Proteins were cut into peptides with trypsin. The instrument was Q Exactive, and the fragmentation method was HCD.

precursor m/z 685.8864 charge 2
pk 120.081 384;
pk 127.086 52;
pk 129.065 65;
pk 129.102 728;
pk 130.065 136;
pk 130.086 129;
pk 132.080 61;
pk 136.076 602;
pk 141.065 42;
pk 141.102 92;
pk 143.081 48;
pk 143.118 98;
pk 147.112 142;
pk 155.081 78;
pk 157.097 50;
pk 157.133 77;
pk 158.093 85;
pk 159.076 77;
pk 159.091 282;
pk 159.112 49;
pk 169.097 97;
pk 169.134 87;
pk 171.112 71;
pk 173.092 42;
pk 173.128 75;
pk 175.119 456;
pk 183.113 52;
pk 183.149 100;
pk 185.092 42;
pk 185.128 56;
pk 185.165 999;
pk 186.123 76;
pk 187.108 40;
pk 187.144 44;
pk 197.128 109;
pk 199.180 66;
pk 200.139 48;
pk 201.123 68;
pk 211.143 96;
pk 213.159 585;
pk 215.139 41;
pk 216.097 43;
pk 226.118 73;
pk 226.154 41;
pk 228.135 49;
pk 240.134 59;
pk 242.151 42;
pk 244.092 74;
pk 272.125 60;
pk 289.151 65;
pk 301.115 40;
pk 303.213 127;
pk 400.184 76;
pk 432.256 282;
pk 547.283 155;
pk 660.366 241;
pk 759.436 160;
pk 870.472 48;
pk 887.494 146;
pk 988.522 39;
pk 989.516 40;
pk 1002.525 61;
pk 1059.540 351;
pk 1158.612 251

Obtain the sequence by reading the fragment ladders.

The precursor m/z of 685.8864 at charge 2+ translates to a neutral mass of 1369.758 Da.

Starting from water plus a proton (19.018), the y series reads from the C-terminus:
y1 175.119: +156.101 = R
y? 432.256: +257.137 = a gap that fits E + K, or R + T (order open)
y? 547.283: +115.027 = D
y? 660.366: +113.083 = L/I
y? 759.436: +99.070 = V
y? 887.494: +128.058 = Q
y? 1002.525: +115.031 = D
y? 1059.540: +57.015 = G
y? 1158.612: +99.072 = V
From the final y ion to the full peptide (MH+): 212.15 = a gap that fits L/I + V (order open)

Partial sequence: [212.15]VGDQVLD[257.137]R. L stands for leucine or isoleucine, which have the same mass.

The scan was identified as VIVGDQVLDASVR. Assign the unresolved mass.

212.15 Da is VI, whose residues add up to 212.152.
257.137 Da is ASV, whose residues add up to 257.138.
The peptide's calculated mass is 1369.757 Da.

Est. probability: 99%
Assigned peaks: 185.165 a2+, 129.102 internal-VG-CO, 213.159 b2+, 175.119 y1+, 1059.540 y10+, 432.256 y4+, 1158.612 y11+, 660.366 y6+, 759.436 y7+, 547.283 y5+, 887.494 y8+, 169.097 internal-SV-H2O, 158.093 y1-NH3+, 159.076 internal-AS, 400.184 internal-VGDQ, 244.092 internal-DQ, 1002.525 y9+, 272.125 internal-VGD, 157.097 internal-VG, 228.135 internal-QV, 159.112 internal-SV-CO, 200.139 internal-QV-CO, 870.472 y8-NH3+, 216.097 internal-DQ-CO, 141.065 internal-AS-H2O, 301.115 internal-GDQ, 187.108 internal-SV